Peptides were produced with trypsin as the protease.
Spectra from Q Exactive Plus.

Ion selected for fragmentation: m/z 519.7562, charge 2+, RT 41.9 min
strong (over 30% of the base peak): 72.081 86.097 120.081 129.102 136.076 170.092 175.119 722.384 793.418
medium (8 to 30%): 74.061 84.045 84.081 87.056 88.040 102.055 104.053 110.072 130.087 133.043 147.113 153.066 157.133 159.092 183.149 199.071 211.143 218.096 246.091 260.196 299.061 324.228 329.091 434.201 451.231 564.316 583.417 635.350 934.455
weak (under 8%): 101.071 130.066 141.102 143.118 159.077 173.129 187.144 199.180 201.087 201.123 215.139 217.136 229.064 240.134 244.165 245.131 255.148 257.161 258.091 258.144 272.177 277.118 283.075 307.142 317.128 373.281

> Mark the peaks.
175.119: y1, 451.231: y3, 564.316: y4, 635.350: y5, 722.384: y6, 793.418: y7, 246.091: b2, 317.128: b3, 434.201: y3-NH3, 229.064: b2-NH3, 87.056: a1, 218.096: a2, 159.077: AS internal, 277.118: FE internal, 84.045: immonium E-H2O, 86.097: immonium L/I, 102.055: immonium E, 104.053: immonium M, 120.081: immonium F

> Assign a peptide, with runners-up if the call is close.
NMASAIFER
Match confidence: near certain